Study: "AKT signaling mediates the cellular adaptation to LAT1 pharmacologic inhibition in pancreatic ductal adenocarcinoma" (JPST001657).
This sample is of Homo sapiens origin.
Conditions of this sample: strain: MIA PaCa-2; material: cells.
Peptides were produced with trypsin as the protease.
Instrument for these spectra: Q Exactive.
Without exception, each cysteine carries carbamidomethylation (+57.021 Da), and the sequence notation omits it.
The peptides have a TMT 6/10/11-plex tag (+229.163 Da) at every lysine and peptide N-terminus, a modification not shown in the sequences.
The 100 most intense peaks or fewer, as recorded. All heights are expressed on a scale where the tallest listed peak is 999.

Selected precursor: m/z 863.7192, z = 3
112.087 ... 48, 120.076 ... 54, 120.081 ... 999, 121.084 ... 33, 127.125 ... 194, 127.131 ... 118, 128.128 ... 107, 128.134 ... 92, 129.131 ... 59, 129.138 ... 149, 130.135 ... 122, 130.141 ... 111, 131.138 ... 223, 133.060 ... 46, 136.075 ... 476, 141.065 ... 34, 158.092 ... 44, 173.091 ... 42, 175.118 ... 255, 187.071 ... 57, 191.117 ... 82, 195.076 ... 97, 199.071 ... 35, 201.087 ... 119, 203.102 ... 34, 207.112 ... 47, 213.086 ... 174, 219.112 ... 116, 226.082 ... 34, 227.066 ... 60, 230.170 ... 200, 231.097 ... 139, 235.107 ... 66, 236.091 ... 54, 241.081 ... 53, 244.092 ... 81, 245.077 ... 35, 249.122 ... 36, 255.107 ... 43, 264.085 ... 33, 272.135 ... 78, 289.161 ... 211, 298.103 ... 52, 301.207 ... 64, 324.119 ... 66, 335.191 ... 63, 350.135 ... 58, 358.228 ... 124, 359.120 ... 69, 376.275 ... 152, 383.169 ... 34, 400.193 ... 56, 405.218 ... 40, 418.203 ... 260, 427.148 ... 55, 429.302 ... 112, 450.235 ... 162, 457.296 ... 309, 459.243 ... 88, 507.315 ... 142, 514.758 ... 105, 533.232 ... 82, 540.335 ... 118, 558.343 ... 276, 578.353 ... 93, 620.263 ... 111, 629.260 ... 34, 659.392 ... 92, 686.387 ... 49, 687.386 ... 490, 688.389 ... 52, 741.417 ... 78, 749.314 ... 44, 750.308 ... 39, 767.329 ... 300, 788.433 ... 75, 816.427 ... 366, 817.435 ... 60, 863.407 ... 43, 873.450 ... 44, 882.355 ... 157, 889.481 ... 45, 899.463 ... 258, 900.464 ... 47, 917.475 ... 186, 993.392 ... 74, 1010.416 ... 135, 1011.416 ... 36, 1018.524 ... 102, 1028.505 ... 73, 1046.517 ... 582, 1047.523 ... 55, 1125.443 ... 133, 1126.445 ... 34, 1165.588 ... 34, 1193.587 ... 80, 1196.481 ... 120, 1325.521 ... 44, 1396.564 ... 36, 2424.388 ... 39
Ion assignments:
- 175.118: y1 +R
- 289.161: y2 +N
- 418.203: y3 +E
- 533.232: y4 +D
- 620.263: y5 +S
- 767.329: y6 +F
- 882.355: y7 +D
- 1010.416: y8 +Q
- 1125.443: y9 +D
- 1196.481: y10 +A
- 1325.521: y11 +E
- 1396.564: y12 +A
- 301.207: b1 +A
- 358.228: b2 +G
- 457.296: b3 +V
- 558.343: b4 +T
- 687.386: b5 +E
- 816.427: b6 +E
- 917.475: b7 +T
- 1046.517: b8 +E
- 1193.587: b9 +F
- 158.092: y1-17
- 272.135: y2-17
- 400.193: y3-18
- 749.314: y6-18
- 750.308: y6-17
- 993.392: y8-17
- 540.335: b4-18
- 899.463: b7-18
- 1028.505: b8-18
- 429.302: a3
- 659.392: a5
- 788.433: a6
- 889.481: a7
- 1018.524: a8
- 1165.588: a9
- 173.091: int AE-28
- 187.071: int AD
- 191.117: int FA-28
- 201.087: int AE
- 203.102: int TE-28
- 207.112: int FS-28
- 213.086: int TE-18
- 219.112: int FA
- 227.066: int DE-18
- 231.097: int TE
- 235.107: int FS
- 244.092: int DQ
- 245.077: int DE
- 350.135: int DFS
- 359.120: int DQD
- 112.087: immonium R-17
- 120.081: immonium F
- 230.170: whole tag
- 127.125: tag reporter
- 127.131: tag reporter
- 128.128: tag reporter
- 128.134: tag reporter
- 129.131: tag reporter
- 129.138: tag reporter
- 130.135: tag reporter
- 130.141: tag reporter
- 131.138: tag reporter
- 121.084: immonium F M+1
- 688.389: b5 M+1
- 817.435: b6 M+1
- 900.464: b7-18 M+1
- 1011.416: y8 M+1
- 1047.523: b8 M+1
- 1126.445: y9 M+1
Best hit: AGVTEETEFAEADQDFSDENR
Estimated confidence: 0.99
Modifications: only the fixed ones
Mass error: +0.2 ppm
Bonds covered: 20 of 20
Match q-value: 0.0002
From protein: Probable phospholipid-transporting ATPase IIB (ATP9B, O43861)
Residues: 562-582
Organism: Homo sapiens
Measured neutral mass: 2588.136 Da
Residues whose order the peaks leave open: none